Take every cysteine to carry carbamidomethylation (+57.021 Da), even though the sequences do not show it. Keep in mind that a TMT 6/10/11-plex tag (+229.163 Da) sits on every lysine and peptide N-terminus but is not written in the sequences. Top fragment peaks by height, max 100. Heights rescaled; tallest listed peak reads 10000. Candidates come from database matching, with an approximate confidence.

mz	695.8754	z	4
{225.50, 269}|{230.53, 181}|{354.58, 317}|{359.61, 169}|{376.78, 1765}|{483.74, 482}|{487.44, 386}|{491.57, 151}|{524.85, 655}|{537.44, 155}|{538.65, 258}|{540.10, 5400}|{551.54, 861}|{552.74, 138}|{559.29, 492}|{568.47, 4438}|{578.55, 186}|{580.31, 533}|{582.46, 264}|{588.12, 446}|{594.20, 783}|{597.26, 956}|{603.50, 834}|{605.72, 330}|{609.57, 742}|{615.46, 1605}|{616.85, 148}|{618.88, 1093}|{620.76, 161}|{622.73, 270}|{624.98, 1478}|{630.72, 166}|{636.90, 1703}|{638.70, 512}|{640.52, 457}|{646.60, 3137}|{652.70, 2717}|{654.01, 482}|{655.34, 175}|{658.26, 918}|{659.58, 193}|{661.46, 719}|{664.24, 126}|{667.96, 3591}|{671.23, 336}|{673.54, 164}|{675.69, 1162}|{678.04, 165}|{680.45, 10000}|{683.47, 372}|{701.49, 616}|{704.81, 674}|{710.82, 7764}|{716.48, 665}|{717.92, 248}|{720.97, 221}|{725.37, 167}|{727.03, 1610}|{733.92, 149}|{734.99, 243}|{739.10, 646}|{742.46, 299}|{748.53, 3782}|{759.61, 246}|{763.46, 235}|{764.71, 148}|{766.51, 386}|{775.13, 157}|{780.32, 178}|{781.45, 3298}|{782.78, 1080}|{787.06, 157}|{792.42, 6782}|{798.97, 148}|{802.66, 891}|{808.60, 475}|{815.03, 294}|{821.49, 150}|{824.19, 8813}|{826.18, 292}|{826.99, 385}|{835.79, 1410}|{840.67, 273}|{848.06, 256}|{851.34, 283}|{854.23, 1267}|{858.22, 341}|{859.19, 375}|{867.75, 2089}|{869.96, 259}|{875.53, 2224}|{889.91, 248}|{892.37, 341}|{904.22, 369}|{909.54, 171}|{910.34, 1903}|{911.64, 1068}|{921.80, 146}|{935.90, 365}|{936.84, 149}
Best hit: EGAQKEGLM[Oxidation]LDSHEELYK
Certainty: 99%
Other contenders: none in contention
Modified residues: oxidation on M9; Calculated monoisotopic mass: 2779.4671 Da; Precursor error: +1.9 ppm; Bond coverage: 9 of 17; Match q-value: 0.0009; From protein: Cytoplasmic dynein 1 heavy chain 1 (DYNC1H1, Q14204); Taxon: Homo sapiens; Observed mass: 2779.472 Da; Order not fixed by the main ion series: E1-Q4, K5-E6, G7-L10, Y17-K18
What each peak is: 652.70: y(3), 781.45: y(4), 910.34: y(5), 840.67: y(12)++, 615.46: b(4), 551.54: b(6)++, 766.51: b(10)++, 824.19: b(11)++, 867.75: b(12)++, 710.82: b(15)+++, 748.53: b(16)+++, 763.46: y(4)-H2O, 597.26: b(4)-H2O

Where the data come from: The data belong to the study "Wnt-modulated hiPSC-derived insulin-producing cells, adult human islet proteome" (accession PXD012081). The sample is from Homo sapiens. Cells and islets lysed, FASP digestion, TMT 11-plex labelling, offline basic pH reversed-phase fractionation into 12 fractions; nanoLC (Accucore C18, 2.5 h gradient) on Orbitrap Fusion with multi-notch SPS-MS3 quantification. The sample: run type: fraction series; material: hiPSC-derived pancreatic endocrine cells and adult pancreatic islets (mixed in TMT pool); extract: basic pH reversed-phase peptide fraction. Digestion was done with trypsin. The peptide ions were fragmented by CID; the mass spectrometer was Orbitrap Fusion. Fragment masses are of low resolution, good to about 0.5 m/z.